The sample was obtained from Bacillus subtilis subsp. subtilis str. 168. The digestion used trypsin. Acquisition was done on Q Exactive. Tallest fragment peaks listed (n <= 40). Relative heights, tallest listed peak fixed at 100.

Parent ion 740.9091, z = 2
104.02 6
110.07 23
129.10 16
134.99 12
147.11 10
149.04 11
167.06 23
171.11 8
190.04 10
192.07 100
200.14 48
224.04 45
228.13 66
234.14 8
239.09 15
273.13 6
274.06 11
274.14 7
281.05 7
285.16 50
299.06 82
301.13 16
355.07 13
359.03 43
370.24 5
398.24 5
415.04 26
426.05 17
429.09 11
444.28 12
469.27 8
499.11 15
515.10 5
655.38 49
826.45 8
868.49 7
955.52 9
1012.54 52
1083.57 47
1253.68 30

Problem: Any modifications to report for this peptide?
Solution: No, nothing to report.

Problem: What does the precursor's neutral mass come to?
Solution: Applying (m/z − 1.00728) × 2 yields 1479.804 Da.

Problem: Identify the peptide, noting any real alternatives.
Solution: NLGLAGSNVPNPLSK
Match probability: 0.99
Also possible: none

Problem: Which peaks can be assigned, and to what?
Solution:
m/z 129.10: y1-H2O
m/z 147.11: y1
m/z 171.11: internal-LG
m/z 200.14: a2
m/z 228.13: b2
m/z 234.14: y2
m/z 285.16: b3
m/z 370.24: a4
m/z 398.24: b4
m/z 444.28: y4
m/z 469.27: b5
m/z 655.38: y6
m/z 826.45: b9
m/z 868.49: y8
m/z 955.52: y9
m/z 1012.54: y10
m/z 1083.57: y11
m/z 1253.68: y13

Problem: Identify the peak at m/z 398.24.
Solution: The identity of the m/z 398.24 peak is b4: the first 4 residues (NLGL), charge 1+.

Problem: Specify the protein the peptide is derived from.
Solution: Uncharacterized transporter YclF (yclF, P94408), residues 210 to 224.

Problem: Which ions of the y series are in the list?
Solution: y1, y2, y4, y6, y8, y9, y10, y11 and y13.

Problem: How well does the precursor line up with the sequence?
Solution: Calc. m/z 740.9095, error -0.6 ppm.